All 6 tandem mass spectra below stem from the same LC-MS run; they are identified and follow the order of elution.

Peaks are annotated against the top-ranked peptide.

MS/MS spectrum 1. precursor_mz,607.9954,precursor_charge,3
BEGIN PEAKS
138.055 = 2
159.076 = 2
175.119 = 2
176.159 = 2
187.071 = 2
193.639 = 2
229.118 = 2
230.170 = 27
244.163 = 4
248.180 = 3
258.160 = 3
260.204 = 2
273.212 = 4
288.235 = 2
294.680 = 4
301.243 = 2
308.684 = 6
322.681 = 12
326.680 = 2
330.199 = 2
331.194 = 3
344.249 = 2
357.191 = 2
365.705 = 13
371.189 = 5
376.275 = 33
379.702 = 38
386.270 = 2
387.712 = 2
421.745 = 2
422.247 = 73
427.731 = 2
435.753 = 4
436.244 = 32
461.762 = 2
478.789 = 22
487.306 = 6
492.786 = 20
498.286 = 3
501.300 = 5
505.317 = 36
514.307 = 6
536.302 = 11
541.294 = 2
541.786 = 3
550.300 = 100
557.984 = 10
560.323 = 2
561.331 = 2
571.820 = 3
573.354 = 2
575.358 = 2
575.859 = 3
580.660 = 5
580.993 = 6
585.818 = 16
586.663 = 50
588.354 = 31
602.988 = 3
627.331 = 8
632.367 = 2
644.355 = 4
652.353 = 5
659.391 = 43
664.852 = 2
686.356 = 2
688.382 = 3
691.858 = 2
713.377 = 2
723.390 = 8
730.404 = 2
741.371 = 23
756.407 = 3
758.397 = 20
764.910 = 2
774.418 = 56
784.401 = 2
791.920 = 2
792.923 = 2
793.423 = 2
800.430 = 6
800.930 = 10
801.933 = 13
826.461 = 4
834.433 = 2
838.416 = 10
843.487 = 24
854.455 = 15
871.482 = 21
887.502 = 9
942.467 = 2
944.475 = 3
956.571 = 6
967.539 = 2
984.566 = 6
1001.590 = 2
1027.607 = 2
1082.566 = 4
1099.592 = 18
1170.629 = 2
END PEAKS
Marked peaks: 159.076 = internal DA-CO; 187.071 = internal DA; 193.639 = b1++; 229.118 = internal ID; 230.170 = whole tag; 258.160 = b2++; 294.680 = y3-CH4SO++; 322.681 = b3++; 326.680 = y3++; 371.189 = b4-NH3++; 376.275 = y1; 379.702 = b4++; 386.270 = b1; 427.731 = b5-NH3++; 436.244 = b5++; 487.306 = y2-H2O; 492.786 = b6++; 498.286 = b2-NH3; 505.317 = y2; 541.294 = b7-H2O++; 541.786 = b7-NH3++; 550.300 = b7++; 585.818 = b8++; 586.663 = parent-CH4SO+++; 588.354 = y3-CH4SO; 627.331 = b3-NH3; 644.355 = b3; 652.353 = y3; 659.391 = y4-CH4SO; 723.390 = y4; 730.404 = a4; 741.371 = b4-NH3; 758.397 = b4; 774.418 = y5-CH4SO; 838.416 = y5; 843.487 = a5; 854.455 = b5-NH3; 871.482 = b5; 887.502 = y6-CH4SO; 956.571 = a6; 967.539 = b6-NH3; 984.566 = b6; 1082.566 = b7-NH3; 1099.592 = b7; 1170.629 = b8
Top hit: [TMT6plex]-REENLIDAM[Oxidation]EK[TMT6plex], probability 99%
Elemental formula: C71[13C]8H134N18[15N]2O26S | Precursor error: -3.5 ppm | Order taken from the database: none

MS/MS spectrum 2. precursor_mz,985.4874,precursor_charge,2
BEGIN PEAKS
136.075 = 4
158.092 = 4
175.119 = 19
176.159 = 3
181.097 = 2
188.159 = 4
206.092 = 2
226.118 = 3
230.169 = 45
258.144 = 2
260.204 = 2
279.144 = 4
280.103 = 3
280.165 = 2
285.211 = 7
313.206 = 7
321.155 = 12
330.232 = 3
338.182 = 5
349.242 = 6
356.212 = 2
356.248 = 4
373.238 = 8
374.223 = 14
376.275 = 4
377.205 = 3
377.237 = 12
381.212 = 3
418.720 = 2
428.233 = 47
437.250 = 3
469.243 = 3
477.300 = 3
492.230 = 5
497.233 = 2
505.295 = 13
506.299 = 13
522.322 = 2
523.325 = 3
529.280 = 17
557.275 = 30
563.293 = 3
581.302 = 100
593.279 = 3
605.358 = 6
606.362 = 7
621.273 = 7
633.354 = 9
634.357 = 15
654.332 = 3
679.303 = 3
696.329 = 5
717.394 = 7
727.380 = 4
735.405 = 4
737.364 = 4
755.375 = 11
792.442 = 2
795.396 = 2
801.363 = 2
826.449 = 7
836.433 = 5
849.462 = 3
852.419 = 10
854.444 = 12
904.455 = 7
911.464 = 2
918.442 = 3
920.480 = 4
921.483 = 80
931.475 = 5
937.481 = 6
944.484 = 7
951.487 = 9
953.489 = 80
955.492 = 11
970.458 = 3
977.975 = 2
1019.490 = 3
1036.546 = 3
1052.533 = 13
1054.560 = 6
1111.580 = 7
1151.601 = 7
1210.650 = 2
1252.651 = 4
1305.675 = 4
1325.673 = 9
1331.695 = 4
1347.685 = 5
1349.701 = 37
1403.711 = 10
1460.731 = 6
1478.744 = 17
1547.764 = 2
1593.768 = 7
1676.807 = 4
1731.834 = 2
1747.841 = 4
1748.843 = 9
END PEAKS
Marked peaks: 136.075 = Imm-Y; 158.092 = y1-NH3; 175.119 = y1; 230.169 = whole tag; 258.144 = internal TVG; 321.155 = y2-NH3; 338.182 = y2; 377.205 = b1; 428.233 = b2-CH4SO; 437.250 = y3; 492.230 = b2; 557.275 = b3-CH4SO; 563.293 = y5-H2O; 581.302 = y5; 593.279 = a3; 621.273 = b3; 654.332 = b4-CH4SO; 679.303 = y6-NH3; 696.329 = y6; 755.375 = b5-CH4SO; 795.396 = y7; 801.363 = b5-H2O; 852.419 = y8; 854.444 = b6-CH4SO; 918.442 = b6; 951.487 = y9; 953.489 = parent-CH4SO++; 955.492 = b7-CH4SO; 1019.490 = b7; 1052.533 = y10; 1054.560 = b8-CH4SO; 1111.580 = b9-CH4SO; 1151.601 = y11; 1210.650 = b10-CH4SO; 1252.651 = y12; 1325.673 = b11-CH4SO; 1331.695 = y13-H2O; 1349.701 = y13; 1460.731 = y14-H2O; 1478.744 = y14; 1593.768 = y15
Top hit: [TMT6plex]-M[Oxidation]DEPTVTVGVDGSVYR, probability 99%
Elemental formula: C81[13C]4H137N20[15N]O30S | Precursor error: -3.2 ppm | Order taken from the database: G12-S13

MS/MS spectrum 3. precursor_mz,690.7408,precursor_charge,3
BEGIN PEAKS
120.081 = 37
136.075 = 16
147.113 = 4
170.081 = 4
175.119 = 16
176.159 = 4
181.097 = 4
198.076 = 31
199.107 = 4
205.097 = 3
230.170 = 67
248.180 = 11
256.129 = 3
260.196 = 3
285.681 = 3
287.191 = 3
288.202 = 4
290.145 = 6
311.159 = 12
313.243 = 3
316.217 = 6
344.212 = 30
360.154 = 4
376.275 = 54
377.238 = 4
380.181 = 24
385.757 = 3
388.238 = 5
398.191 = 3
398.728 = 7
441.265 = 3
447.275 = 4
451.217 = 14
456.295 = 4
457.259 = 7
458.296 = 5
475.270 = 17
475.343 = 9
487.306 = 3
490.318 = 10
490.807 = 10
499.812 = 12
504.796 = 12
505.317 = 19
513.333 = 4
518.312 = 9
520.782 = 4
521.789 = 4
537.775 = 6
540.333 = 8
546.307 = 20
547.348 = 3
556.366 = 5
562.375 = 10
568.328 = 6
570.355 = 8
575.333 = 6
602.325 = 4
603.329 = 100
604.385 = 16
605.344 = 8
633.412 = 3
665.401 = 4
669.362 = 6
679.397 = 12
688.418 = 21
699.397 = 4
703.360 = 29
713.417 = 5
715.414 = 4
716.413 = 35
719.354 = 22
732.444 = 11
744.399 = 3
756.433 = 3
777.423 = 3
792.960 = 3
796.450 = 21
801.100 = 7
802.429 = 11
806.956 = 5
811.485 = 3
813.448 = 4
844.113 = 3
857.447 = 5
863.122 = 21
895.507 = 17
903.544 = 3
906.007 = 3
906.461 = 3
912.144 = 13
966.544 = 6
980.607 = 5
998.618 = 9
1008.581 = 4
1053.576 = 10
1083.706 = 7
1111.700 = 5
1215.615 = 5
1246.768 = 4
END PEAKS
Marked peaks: 136.075 = Imm-Y; 230.170 = whole tag; 285.681 = y3++; 376.275 = y1; 398.728 = y5++; 456.295 = b6++; 490.807 = b7-H2O++; 499.812 = b7++; 513.333 = y2; 547.348 = b8-H2O++; 570.355 = y3; 699.397 = y4; 796.450 = y5; 980.607 = b7-H2O; 998.618 = b7; 1083.706 = a8; 1111.700 = b8
Top hit: [TMT6plex]-RVEAILSIYPEGHK[TMT6plex], probability 99%
Elemental formula: C89[13C]8H158N22[15N]2O25 | Precursor error: -1.6 ppm | Order taken from the database: R1-L6

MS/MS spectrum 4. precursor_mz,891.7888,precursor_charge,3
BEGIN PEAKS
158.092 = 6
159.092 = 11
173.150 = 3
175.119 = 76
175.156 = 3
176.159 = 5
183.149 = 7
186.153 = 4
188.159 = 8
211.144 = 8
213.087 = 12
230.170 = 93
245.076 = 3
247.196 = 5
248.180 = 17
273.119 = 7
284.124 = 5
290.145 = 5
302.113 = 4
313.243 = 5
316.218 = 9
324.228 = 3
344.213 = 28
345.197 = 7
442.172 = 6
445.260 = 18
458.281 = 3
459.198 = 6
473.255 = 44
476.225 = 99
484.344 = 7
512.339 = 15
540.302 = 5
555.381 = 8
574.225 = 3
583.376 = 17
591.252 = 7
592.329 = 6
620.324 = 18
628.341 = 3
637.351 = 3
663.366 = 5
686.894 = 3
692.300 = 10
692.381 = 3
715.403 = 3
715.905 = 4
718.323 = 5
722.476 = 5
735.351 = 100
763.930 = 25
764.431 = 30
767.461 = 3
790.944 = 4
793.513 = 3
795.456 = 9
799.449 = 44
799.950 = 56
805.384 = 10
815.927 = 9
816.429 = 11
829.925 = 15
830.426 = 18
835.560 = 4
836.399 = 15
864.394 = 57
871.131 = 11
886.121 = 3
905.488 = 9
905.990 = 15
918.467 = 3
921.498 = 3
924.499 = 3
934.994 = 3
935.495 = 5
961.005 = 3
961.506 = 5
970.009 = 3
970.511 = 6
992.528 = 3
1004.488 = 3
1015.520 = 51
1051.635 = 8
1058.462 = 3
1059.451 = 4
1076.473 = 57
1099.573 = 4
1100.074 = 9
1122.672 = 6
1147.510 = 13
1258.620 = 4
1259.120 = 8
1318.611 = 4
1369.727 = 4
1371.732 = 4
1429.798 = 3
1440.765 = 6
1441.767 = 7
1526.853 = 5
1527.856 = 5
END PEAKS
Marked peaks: 158.092 = y1-NH3; 159.092 = Imm-W; 175.119 = y1; 183.149 = internal PI-CO; 211.144 = internal PI; 213.087 = internal PD; 230.170 = whole tag; 245.076 = internal DE; 273.119 = y2-NH3; 284.124 = internal PDA; 290.145 = y2; 302.113 = internal DW; 316.218 = a1; 324.228 = internal PII; 344.213 = b1; 445.260 = a2; 459.198 = y3-NH3; 473.255 = b2; 476.225 = y3; 512.339 = internal PGK[TMT6plex]; 540.302 = internal PIITD; 574.225 = y4-NH3; 583.376 = internal APGK[TMT6plex]; 591.252 = y4; 592.329 = a3; 620.324 = b3; 686.894 = y9++; 692.300 = y5; 715.403 = y10++; 715.905 = y10++ isotope; 718.323 = b4-NH3; 722.476 = internal PGK[TMT6plex]PI; 735.351 = b4; 763.930 = y11++; 764.431 = y11++ isotope; 795.456 = internal PDAPGK[TMT6plex]; 799.449 = y12++; 799.950 = y12++ isotope; 805.384 = y6; 829.925 = b11++; 830.426 = b11++ isotope; 835.560 = internal PGK[TMT6plex]PII; 836.399 = a5; 864.394 = b5; 886.121 = parent-NH3+++; 905.488 = y14++; 905.990 = y14++ isotope; 918.467 = y7; 934.994 = b13++; 935.495 = b13++ isotope; 961.005 = y15-H2O++; 961.506 = y15-H2O++ isotope; 970.009 = y15++; 970.511 = y15++ isotope; 1015.520 = y8; 1058.462 = b7-H2O; 1059.451 = b7-NH3; 1076.473 = b7; 1099.573 = b16++; 1100.074 = b16++ isotope; 1147.510 = b8; 1429.798 = y10; 1526.853 = y11; 1527.856 = y11 isotope
Top hit: [TMT6plex]-NEFDEPDAPGK[TMT6plex]PIITDWDR, probability 99%
Elemental formula: C114[13C]8H183N27[15N]2O38 | Precursor error: -1.6 ppm | Order taken from the database: P6-D7

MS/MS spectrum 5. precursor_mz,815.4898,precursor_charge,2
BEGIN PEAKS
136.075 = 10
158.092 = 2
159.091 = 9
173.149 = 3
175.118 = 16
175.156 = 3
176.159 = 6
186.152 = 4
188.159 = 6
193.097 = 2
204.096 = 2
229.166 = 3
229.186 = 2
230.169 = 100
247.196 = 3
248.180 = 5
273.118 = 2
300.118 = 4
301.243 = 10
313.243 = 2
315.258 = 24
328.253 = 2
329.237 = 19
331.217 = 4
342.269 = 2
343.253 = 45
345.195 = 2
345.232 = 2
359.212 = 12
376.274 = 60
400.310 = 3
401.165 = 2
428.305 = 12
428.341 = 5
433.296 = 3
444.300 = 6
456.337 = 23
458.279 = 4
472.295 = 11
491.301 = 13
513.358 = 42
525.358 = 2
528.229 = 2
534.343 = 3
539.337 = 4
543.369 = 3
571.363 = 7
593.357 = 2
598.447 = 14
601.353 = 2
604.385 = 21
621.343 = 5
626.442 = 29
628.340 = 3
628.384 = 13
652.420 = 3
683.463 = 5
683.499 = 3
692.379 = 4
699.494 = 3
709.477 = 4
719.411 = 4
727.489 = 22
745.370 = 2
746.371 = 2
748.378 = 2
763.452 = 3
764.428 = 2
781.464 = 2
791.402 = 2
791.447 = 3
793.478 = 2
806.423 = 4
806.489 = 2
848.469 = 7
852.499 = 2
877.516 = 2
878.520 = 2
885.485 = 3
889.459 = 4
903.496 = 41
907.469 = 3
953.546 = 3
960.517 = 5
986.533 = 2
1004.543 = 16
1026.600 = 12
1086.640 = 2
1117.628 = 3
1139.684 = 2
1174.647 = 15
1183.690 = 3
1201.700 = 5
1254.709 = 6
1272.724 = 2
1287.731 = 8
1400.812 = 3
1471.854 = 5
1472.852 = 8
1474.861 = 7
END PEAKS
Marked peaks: 230.169 = whole tag; 300.118 = internal PSD; 315.258 = a1; 343.253 = b1; 376.274 = y1; 401.165 = internal TPSD; 428.341 = a2; 456.337 = b2; 491.301 = y2; 513.358 = b3; 528.229 = internal PSDID; 598.447 = a4; 604.385 = y3; 626.442 = b4; 699.494 = a5; 709.477 = b5-H2O; 719.411 = y4; 727.489 = b5; 806.489 = parent-H2O++; 885.485 = y6-H2O; 903.496 = y6; 986.533 = y7-H2O; 1004.543 = y7; 1026.600 = b8; 1117.628 = y8; 1139.684 = b9; 1174.647 = y9; 1254.709 = b10; 1287.731 = y10
Top hit: [TMT6plex]-LLGITPSDIDK[TMT6plex], probability 99%
Elemental formula: C68[13C]8H130N14[15N]2O22 | Precursor error: -6.4 ppm | Order taken from the database: P6-S7

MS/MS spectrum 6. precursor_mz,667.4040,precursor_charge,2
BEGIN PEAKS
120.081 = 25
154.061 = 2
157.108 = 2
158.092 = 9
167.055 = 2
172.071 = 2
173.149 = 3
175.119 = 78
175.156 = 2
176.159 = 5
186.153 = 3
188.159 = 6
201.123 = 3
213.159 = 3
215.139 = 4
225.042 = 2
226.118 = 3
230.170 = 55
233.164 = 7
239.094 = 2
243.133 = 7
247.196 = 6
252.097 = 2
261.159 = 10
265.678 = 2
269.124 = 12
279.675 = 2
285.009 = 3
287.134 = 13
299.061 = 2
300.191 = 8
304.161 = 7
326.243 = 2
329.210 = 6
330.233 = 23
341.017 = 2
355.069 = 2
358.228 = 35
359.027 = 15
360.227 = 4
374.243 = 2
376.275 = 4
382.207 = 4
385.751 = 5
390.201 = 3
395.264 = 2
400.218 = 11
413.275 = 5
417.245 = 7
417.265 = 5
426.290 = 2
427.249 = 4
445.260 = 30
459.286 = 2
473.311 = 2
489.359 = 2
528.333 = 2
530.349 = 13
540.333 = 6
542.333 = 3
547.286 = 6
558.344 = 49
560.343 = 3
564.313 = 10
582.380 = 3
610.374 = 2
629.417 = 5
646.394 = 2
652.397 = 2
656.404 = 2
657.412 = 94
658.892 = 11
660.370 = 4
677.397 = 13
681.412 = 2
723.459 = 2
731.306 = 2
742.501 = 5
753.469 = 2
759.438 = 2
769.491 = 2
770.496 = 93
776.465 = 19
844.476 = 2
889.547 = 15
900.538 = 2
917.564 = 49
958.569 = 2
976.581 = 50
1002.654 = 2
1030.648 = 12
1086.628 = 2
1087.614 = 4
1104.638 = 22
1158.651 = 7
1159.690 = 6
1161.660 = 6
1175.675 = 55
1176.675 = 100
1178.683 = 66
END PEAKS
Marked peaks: 120.081 = Imm-F; 157.108 = y1-H2O; 158.092 = y1-NH3; 175.119 = y1; 201.123 = internal SI; 213.159 = internal IV; 215.139 = internal LE-CO; 230.170 = whole tag; 233.164 = internal LF-CO; 243.133 = internal LE; 261.159 = internal LF; 287.134 = y2-NH3; 300.191 = internal SIV; 304.161 = y2; 326.243 = internal IVL; 330.233 = a1; 358.228 = b1; 360.227 = internal VLF; 374.243 = internal LFL; 390.201 = internal FLE; 400.218 = y3-NH3; 413.275 = internal SIVL; 417.245 = y3; 417.265 = a2; 427.249 = b2-H2O; 445.260 = b2; 473.311 = internal IVLF; 530.349 = a3; 540.333 = b3-H2O; 547.286 = y4-NH3; 558.344 = b3; 564.313 = y4; 629.417 = a4; 657.412 = b4; 658.892 = parent-NH3++; 660.370 = y5-NH3; 677.397 = y5; 742.501 = a5; 753.469 = b5-NH3; 759.438 = y6-NH3; 770.496 = b5; 776.465 = y6; 889.547 = y7; 900.538 = b6-NH3; 917.564 = b6; 958.569 = y8-H2O; 976.581 = y8; 1002.654 = a7; 1030.648 = b7; 1159.690 = b8
Top hit: [TMT6plex]-QSIVLFLER, probability 99%
Elemental formula: C59[13C]4H105N14[15N]O16 | Precursor error: -2.5 ppm | Order taken from the database: none

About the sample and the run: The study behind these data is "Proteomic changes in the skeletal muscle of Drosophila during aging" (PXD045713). This sample is of Drosophila melanogaster origin. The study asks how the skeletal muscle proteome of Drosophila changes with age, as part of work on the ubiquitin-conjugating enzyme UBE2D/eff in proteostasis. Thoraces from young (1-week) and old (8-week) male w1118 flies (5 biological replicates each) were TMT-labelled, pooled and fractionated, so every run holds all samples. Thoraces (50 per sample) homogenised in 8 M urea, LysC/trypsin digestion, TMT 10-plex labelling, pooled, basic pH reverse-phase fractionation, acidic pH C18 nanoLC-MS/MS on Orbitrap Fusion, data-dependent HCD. Experimental condition: run type: fraction series; strain: w1118; material: thorax (skeletal muscle), male; mixed conditions: age 1 week and 8 weeks; fraction: 5. The proteins had been digested by trypsin. Fragment spectra were generated by HCD and measured on Orbitrap Fusion.